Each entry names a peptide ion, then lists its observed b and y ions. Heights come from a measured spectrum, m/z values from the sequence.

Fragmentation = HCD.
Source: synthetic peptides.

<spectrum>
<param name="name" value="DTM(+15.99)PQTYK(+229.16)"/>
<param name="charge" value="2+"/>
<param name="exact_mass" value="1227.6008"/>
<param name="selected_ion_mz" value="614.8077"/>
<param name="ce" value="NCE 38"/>
<mzs>865.498 640.387 376.276 539.339 433.253 768.445 364.117 217.082</mzs>
<intensities>1.000 0.750 0.510 0.420 0.220 0.150 0.140 0.040</intensities>
<ion>"y5+" "y3+" "y1+" "y2+" "y5++" "y4+" "b3+" "b2+"</ion>
</spectrum>

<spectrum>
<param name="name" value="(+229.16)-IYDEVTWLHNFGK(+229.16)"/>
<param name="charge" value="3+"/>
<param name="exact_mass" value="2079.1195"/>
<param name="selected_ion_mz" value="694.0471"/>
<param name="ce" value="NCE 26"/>
<mzs>416.237 580.366 750.888 433.297 831.467 1249.667 950.503 824.422 472.779 1136.583 730.398 621.345 849.456 565.819 665.877 750.387 376.276 616.343 343.254 869.444 944.552 852.933</mzs>
<intensities>1.000 0.520 0.510 0.460 0.450 0.260 0.250 0.200 0.170 0.160 0.150 0.130 0.120 0.100 0.100 0.090 0.080 0.080 0.070 0.070 0.060 0.030</intensities>
<ion>"y5++" "y3+" "b10++" "y2+" "y5+" "b8+" "b6+" "b11++" "y6++" "b7+" "y10++" "b3+" "b5+" "y7++" "y9++" "b4+" "y1+" "y8++" "b1+" "y12++" "y6+" "b12++"</ion>
</spectrum>

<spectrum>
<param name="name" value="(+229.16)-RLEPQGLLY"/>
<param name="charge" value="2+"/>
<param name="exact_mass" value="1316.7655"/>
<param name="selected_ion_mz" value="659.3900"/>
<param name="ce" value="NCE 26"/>
<mzs>568.853 512.311 1023.615 628.398 295.165 690.382 455.769 1136.699 910.531 182.081 427.258 853.509</mzs>
<intensities>1.000 0.550 0.270 0.170 0.140 0.110 0.090 0.070 0.060 0.050 0.050 0.050</intensities>
<ion>"b8++" "b7++" "b7+" "b3+" "y2+" "y6+" "b6++" "b8+" "b6+" "y1+" "b5++" "b5+"</ion>
</spectrum>

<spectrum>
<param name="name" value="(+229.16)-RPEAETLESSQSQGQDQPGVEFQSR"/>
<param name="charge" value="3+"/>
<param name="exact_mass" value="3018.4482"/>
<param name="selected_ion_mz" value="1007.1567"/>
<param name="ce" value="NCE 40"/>
<mzs>919.463 537.278 578.314 1047.522 666.321 822.410 386.271 1155.621 175.119 1347.629 513.793 1162.549 262.151 457.251 383.198 621.830 665.346 729.375 1026.578 612.367 765.389 812.446 913.494 390.210 772.891 406.727 836.921 1329.685 460.235 986.974 306.687 683.404 1562.719</mzs>
<intensities>1.000 0.380 0.350 0.330 0.320 0.290 0.220 0.220 0.200 0.180 0.160 0.160 0.140 0.140 0.120 0.110 0.110 0.110 0.110 0.090 0.090 0.090 0.090 0.080 0.080 0.070 0.070 0.070 0.060 0.060 0.050 0.050 0.050</intensities>
<ion>"y8+" "y4+" "b8++" "y9+" "y5+" "y7+" "b1+" "b8+" "y1+" "y12+" "b7++" "y10+" "y2+" "b6++" "y6++" "b9++" "b10++" "b11++" "b7+" "b3+" "y6+" "b5+" "b6+" "y3+" "b12++" "b5++" "b13++" "b10+" "y8++" "b16++" "b3++" "b4+" "y14+"</ion>
</spectrum>

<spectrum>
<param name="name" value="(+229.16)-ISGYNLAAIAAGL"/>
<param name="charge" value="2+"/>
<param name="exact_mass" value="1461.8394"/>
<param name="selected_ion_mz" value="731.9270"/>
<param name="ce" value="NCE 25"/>
<mzs>1019.572 1132.656 948.535 189.123 331.198 764.414 260.160 877.498 444.282 1203.693 132.102</mzs>
<intensities>1.000 0.275 0.225 0.175 0.175 0.150 0.100 0.100 0.075 0.075 0.025</intensities>
<ion>"b8+" "b9+" "b7+" "y2+" "y4+" "b5+" "y3+" "b6+" "y5+" "b10+" "y1+"</ion>
</spectrum>

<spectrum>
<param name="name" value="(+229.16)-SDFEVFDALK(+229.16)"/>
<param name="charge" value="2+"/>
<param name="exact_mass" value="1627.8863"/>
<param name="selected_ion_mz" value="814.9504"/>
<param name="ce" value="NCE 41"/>
<mzs>432.229 708.340 376.276 560.397 1069.504 807.409 579.298 489.360 317.202 675.424 822.492 1140.541 954.477 921.561 1197.672 1253.625 1050.603</mzs>
<intensities>1.000 0.880 0.690 0.520 0.390 0.300 0.270 0.210 0.190 0.150 0.150 0.100 0.080 0.070 0.030 0.030 0.020</intensities>
<ion>"b2+" "b4+" "y1+" "y3+" "b7+" "b5+" "b3+" "y2+" "b1+" "y4+" "y5+" "b8+" "b6+" "y6+" "y8+" "b9+" "y7+"</ion>
</spectrum>

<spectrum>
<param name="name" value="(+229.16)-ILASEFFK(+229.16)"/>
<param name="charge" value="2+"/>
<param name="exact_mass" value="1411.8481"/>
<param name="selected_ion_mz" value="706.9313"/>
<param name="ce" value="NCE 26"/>
<mzs>343.254 1070.608 456.338 527.375 886.487 957.524</mzs>
<intensities>1.000 1.000 0.500 0.500 0.500 0.500</intensities>
<ion>"b1+" "y7+" "b2+" "b3+" "y5+" "y6+"</ion>
</spectrum>

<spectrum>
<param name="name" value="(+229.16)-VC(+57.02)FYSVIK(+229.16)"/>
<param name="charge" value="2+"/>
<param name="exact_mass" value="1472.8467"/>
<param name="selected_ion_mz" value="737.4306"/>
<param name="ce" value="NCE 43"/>
<mzs>376.276 329.239 489.269 489.360 886.433 636.338 799.401 675.460 588.428 838.524 985.501 1145.623 1098.586</mzs>
<intensities>1.000 0.790 0.780 0.550 0.470 0.440 0.360 0.330 0.200 0.170 0.160 0.110 0.070</intensities>
<ion>"y1+" "b1+" "b2+" "y2+" "b5+" "b3+" "b4+" "y4+" "y3+" "y5+" "b6+" "y7+" "b7+"</ion>
</spectrum>

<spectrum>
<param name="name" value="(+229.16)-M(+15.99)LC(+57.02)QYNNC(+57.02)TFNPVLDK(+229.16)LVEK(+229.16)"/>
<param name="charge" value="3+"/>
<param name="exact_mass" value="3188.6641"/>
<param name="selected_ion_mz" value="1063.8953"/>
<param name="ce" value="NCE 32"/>
<mzs>537.868 749.984 376.276 807.006 505.318 604.387 377.206 651.924 595.381 717.471 778.379 1189.756 880.540 1302.840 1498.961 490.290 650.320 931.064 941.442 1125.122 1074.729 1206.654 1068.100 1350.698 1011.079 1293.650</mzs>
<intensities>1.000 0.500 0.290 0.200 0.170 0.150 0.130 0.130 0.110 0.110 0.110 0.110 0.090 0.090 0.090 0.080 0.080 0.080 0.080 0.070 0.060 0.060 0.050 0.050 0.040 0.040</intensities>
<ion>"y5++" "y9++" "y1+" "y10++" "y2+" "y3+" "b1+" "y7++" "y6++" "y4+" "b4+" "y6+" "y11++" "y7+" "y9+" "b2+" "b3+" "y12++" "b5+" "y15++" "y5+" "y16++" "y14++" "y18++" "y13++" "b17++"</ion>
</spectrum>

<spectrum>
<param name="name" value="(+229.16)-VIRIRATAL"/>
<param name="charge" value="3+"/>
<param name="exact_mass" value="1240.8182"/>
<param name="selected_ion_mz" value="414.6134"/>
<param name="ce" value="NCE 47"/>
<mzs>329.239 132.102 299.716 442.323 203.139 531.325 711.508 400.759 356.258 434.308 644.409 457.301 469.827 598.424 520.351</mzs>
<intensities>1.000 0.620 0.590 0.340 0.120 0.120 0.080 0.070 0.060 0.040 0.040 0.020 0.020 0.020 0.010</intensities>
<ion>"b1+" "y1+" "b3++" "b2+" "y2+" "y5+" "b4+" "y7++" "b4++" "b5++" "y6+" "y8++" "b6++" "b3+" "b7++"</ion>
</spectrum>

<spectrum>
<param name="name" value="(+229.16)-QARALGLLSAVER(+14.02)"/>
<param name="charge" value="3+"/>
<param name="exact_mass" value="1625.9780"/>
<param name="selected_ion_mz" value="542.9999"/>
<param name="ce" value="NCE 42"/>
<mzs>189.135 575.315 570.359 605.877 688.399 293.187 470.301 858.504 526.843 488.283 358.229 655.411 429.266 413.758 417.246 719.933 971.588 1042.625 801.483 635.385 318.177 826.510 939.594 328.706 1210.747 385.248 656.404 585.367 599.867 1139.710</mzs>
<intensities>1.000 0.650 0.640 0.480 0.370 0.260 0.260 0.240 0.230 0.180 0.170 0.160 0.140 0.130 0.110 0.100 0.100 0.100 0.080 0.070 0.060 0.050 0.050 0.040 0.040 0.030 0.030 0.020 0.020 0.020</intensities>
<ion>"y1+" "y5+" "b9++" "b10++" "y6+" "b3++" "b7++" "y8+" "b8++" "y4+" "b1+" "b11++" "b2+" "b6++" "y3+" "b12++" "y9+" "y10+" "y7+" "y12++" "y2+" "b6+" "b7+" "b4++" "b10+" "b5++" "b4+" "b3+" "y11++" "b9+"</ion>
</spectrum>

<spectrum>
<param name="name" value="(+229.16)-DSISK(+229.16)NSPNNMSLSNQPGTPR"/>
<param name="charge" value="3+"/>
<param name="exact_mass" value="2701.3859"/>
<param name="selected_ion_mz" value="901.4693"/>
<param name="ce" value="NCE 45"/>
<mzs>345.197 432.229 272.172 527.294 175.119 545.313 758.412 595.843 632.345 552.327 701.391 856.427 495.305 655.352 969.511 1056.543 430.241 769.395 1187.584 373.219 1103.646 1301.627 1512.722 594.296</mzs>
<intensities>1.000 0.827 0.490 0.490 0.459 0.316 0.194 0.184 0.173 0.143 0.143 0.122 0.082 0.071 0.061 0.061 0.051 0.041 0.041 0.031 0.031 0.031 0.031 0.020</intensities>
<ion>"b1+" "b2+" "y2+" "y5+" "y1+" "b3+" "b10++" "b7++" "b4+" "b6++" "b9++" "y8+" "b5++" "y6+" "y9+" "y10+" "y4+" "y7+" "y11+" "y3+" "b6+" "y12+" "y14+" "y11++"</ion>
</spectrum>